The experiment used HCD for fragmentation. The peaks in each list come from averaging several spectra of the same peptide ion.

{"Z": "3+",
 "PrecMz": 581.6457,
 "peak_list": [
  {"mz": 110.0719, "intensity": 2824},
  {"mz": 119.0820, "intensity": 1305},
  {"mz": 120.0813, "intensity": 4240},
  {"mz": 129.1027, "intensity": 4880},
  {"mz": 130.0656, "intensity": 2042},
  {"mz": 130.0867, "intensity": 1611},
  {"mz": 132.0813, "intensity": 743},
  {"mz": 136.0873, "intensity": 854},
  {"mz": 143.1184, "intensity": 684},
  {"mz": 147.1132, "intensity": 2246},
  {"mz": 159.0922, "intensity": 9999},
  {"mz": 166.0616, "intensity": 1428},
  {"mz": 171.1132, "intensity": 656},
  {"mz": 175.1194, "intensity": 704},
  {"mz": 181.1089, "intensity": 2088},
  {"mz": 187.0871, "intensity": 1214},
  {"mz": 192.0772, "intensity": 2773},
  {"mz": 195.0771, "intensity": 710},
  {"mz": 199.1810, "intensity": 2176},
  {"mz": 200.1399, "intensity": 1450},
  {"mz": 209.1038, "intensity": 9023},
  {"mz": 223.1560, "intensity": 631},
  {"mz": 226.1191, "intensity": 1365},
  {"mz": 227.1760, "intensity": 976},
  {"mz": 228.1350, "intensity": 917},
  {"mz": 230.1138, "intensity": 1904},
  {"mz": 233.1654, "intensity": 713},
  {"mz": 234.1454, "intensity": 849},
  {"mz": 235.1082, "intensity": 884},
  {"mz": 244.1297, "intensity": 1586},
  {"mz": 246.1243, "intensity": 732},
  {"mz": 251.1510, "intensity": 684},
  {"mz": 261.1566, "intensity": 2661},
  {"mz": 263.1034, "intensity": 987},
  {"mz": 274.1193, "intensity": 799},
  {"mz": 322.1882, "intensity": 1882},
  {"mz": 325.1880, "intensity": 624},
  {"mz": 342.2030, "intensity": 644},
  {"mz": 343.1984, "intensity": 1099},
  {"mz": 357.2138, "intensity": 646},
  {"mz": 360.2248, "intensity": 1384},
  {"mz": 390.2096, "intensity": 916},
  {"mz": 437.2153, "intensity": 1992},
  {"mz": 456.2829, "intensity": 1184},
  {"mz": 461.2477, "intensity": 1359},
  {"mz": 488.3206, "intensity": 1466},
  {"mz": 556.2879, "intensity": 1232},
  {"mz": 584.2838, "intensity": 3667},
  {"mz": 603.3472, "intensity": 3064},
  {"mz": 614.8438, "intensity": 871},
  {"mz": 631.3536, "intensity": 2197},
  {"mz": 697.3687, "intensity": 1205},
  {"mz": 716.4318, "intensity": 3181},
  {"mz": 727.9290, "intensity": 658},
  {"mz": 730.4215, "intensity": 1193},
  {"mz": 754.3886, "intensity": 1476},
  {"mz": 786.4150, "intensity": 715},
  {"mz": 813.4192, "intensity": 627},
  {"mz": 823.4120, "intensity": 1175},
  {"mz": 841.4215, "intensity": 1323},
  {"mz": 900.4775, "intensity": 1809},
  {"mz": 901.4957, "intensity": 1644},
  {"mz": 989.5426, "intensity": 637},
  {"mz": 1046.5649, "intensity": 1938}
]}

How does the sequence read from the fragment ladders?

Precursor record: m/z 581.6457 | charge 3+ | neutral mass 1741.915 Da.

y-ion series, C-terminus onward, starting at 19.018 (water plus a proton):
y1 147.1132: +128.0954 = K
y2 261.1566: +114.0434 = N
y3 360.2248: +99.0682 = V
y4 488.3206: +128.0958 = K
y5 603.3472: +115.0266 = D
y6 716.4318: +113.0846 = L/I
y8 989.5426: +273.1108 = a mass that would fit S + W
y9 1046.5649: +57.0223 = G
The whole peptide (MH+) lies 696.36 above the last y ion, matching a gap, not read here

b ladder as read from the N-terminus, with a proton (1.007) as the base:
b2 209.1038: +208.0965 = a mass that would fit A + H
b3 322.1882: +113.0844 = L/I
b4 437.2153: +115.0271 = D
b5 584.2838: +147.0685 = F
b6 697.3687: +113.0849 = L/I
b7 754.3886: +57.0199 = G
b8 841.4215: +87.0329 = S

Given the precursor mass, the b ion at 841.4215 and the y ion at 716.4318 break bonds that are 186.08 apart: W

These steps get as far as <208.0965>LDFLGSWLDKVNK, leaving the gaps open. L is written for L/I.

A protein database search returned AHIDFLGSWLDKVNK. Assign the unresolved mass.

208.0965: AH, 208.096 by calculation
Whole peptide: calculated 1741.915 Da, measured 1741.915.

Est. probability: 0.99
Ions assigned:
m/z 159.0922: imm W
m/z 209.1038: b2
m/z 129.1027: y1-H2O
m/z 120.0813: imm F
m/z 584.2838: b5
m/z 716.4318: y6
m/z 603.3472: y5
m/z 110.0719: imm H
m/z 261.1566: y2
m/z 147.1132: y1
m/z 181.1089: a2
m/z 437.2153: b4
m/z 1046.5649: y9
m/z 322.1882: b3
m/z 130.0867: y1-NH3
m/z 244.1297: y2-NH3
m/z 754.3886: b7
m/z 488.3206: y4
m/z 360.2248: y3
m/z 841.4215: b8
m/z 556.2879: a5
m/z 697.3687: b6
m/z 456.2829: internal LDKV
m/z 823.4120: b8-H2O
m/z 343.1984: y3-NH3
m/z 263.1034: internal DF
m/z 235.1082: internal DF-CO
m/z 274.1193: internal SW
m/z 246.1243: internal SW-CO
m/z 251.1510: internal HI
m/z 143.1184: internal LG-CO
m/z 171.1132: internal LG
m/z 357.2138: internal LDK
m/z 989.5426: y8
m/z 223.1560: internal HI-CO
m/z 813.4192: a8